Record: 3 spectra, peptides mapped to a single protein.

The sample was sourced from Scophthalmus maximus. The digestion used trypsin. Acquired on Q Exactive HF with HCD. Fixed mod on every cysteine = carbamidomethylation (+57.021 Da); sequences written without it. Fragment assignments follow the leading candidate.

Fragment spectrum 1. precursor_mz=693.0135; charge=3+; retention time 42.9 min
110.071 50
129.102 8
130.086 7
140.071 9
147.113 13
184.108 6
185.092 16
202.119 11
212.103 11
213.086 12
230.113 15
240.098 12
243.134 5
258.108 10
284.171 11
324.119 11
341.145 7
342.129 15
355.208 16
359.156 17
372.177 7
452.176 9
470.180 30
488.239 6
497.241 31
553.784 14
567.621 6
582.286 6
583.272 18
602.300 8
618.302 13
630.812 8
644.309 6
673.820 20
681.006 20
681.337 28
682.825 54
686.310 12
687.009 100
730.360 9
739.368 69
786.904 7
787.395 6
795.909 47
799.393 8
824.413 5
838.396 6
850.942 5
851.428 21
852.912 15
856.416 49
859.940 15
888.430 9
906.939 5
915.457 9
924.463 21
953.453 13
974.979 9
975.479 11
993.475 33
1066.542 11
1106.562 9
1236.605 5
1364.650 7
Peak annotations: 147.11 -> y1, 284.17 -> y2, 355.21 -> y3, 686.31 -> y6, 799.39 -> y7, 856.42 -> y8, 993.48 -> y9, 497.24 -> y9^2+, 1106.56 -> y10, 553.78 -> y10^2+, 618.30 -> y11^2+, 1364.65 -> y12, 682.83 -> y12^2+, 739.37 -> y13^2+, 795.91 -> y14^2+, 859.94 -> y15^2+, 924.46 -> y16^2+, 974.98 -> y17^2+, 230.11 -> b2, 359.16 -> b3, 129.10 -> y1-H2O, 130.09 -> y1-NH3, 488.24 -> y9-H2O^2+, 673.82 -> y12-H2O^2+, 730.36 -> y13-H2O^2+, 786.90 -> y14-H2O^2+, 787.40 -> y14-NH3^2+, 851.43 -> y15-NH3^2+, 915.46 -> y16-H2O^2+, 212.10 -> b2-H2O, 213.09 -> b2-NH3, 341.15 -> b3-H2O, 342.13 -> b3-NH3, 582.29 -> b5-H2O, 583.27 -> b5-NH3, 824.41 -> b7-H2O, 953.45 -> b8-H2O, 1066.54 -> b9-H2O, 602.30 -> b10-H2O^2+, 630.81 -> b11-H2O^2+, 852.91 -> b15-H2O^2+, 888.43 -> b16-H2O^2+, 202.12 -> a2, 687.01 -> prec-H2O^3+, 240.10 -> internal EQ-H2O, 243.13 -> internal IE, 258.11 -> internal EQ, 372.18 -> internal IEE, 110.07 -> imm H, 975.48 -> y17^2+ M+1
Suggested sequence: QTEQLIEEIHGLTDDAHK (99%)

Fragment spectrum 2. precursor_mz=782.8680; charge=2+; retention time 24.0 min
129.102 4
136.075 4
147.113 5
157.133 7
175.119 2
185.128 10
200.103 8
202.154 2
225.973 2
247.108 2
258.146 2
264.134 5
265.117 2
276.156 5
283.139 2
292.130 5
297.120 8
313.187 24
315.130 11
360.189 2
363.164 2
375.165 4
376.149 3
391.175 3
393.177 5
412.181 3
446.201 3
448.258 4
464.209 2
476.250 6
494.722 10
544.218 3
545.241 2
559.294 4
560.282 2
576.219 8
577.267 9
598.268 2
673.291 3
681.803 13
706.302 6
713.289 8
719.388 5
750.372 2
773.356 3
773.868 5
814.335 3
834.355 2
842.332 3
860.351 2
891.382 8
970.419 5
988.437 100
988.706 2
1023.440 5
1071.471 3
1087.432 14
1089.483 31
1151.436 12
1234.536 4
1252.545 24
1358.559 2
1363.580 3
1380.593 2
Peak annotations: 147.11 -> y1, 276.16 -> y2, 391.18 -> y3, 577.27 -> y4, 706.30 -> y5, 834.36 -> y6, 891.38 -> y7, 446.20 -> y7^2+, 988.44 -> y8, 494.72 -> y8^2+, 1089.48 -> y9, 545.24 -> y9^2+, 1252.55 -> y10, 1380.59 -> y11, 185.13 -> b2, 313.19 -> b3, 476.25 -> b4, 129.10 -> y1-H2O, 258.15 -> y2-H2O, 970.42 -> y8-H2O, 1071.47 -> y9-H2O, 1234.54 -> y10-H2O, 1363.58 -> y11-NH3, 681.80 -> y11-H2O^2+, 559.29 -> b5-H2O, 157.13 -> a2, 448.26 -> a4, 773.87 -> prec-H2O^2+, 200.10 -> internal AQ, 247.11 -> internal YT-H2O, 264.13 -> internal QY-CO, 265.12 -> internal YT, 283.14 -> internal PGQ, 292.13 -> internal QY, 297.12 -> internal GQE-H2O, 315.13 -> internal GQE, 363.16 -> internal AQY, 375.17 -> internal QYT-H2O, 393.18 -> internal QYT, 412.18 -> internal PGQE, 713.29 -> internal PGQEWD, 136.08 -> imm Y
Suggested sequence: LAQYTPGQEWDEK (99%)

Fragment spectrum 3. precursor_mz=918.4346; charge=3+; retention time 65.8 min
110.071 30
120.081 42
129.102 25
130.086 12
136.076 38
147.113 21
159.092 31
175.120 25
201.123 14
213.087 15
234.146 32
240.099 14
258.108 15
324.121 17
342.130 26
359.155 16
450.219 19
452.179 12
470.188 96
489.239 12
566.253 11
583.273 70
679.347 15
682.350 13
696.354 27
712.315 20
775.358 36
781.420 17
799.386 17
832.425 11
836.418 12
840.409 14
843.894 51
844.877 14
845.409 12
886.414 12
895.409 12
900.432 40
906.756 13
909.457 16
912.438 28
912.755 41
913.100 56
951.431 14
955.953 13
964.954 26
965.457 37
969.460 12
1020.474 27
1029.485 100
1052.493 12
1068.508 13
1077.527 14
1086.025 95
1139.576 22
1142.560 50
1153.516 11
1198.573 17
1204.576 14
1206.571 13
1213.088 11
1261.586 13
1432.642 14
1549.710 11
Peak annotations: 147.11 -> y1, 234.15 -> y2, 450.22 -> y4, 712.32 -> y6, 840.41 -> y7, 489.24 -> y8^2+, 1549.71 -> y14, 775.36 -> y14^2+, 843.89 -> y15^2+, 900.43 -> y16^2+, 964.95 -> y17^2+, 1029.49 -> y18^2+, 1086.03 -> y19^2+, 1142.56 -> y20^2+, 213.09 -> b2, 342.13 -> b3, 470.19 -> b4, 583.27 -> b5, 696.35 -> b6, 1204.58 -> b10, 129.10 -> y1-H2O, 130.09 -> y1-NH3, 955.95 -> y17-H2O^2+, 1020.47 -> y18-H2O^2+, 324.12 -> b3-H2O, 452.18 -> b4-H2O, 844.88 -> b15-NH3^2+, 912.44 -> prec-H2O^3+, 912.76 -> prec-NH3^3+, 240.10 -> internal EQ-H2O, 258.11 -> internal EQ, 359.16 -> internal TEQ, 110.07 -> imm H, 120.08 -> imm F, 965.46 -> y17^2+ M+1
Suggested sequence: (pyro)-QTEQLIEEIHGLTDDAHKFDSESK (99%)

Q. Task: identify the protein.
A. Uncharacterized protein (LOC118299030, A0A8D3DIM4).

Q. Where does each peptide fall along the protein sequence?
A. LAQYTPGQEWDEK (372-384), QTEQLIEEIHGLTDDAHK (385-402), QTEQLIEEIHGLTDDAHKFDSESK (385-408).

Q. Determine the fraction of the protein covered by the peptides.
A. The covered part amounts to 37 of 683 residues (5%).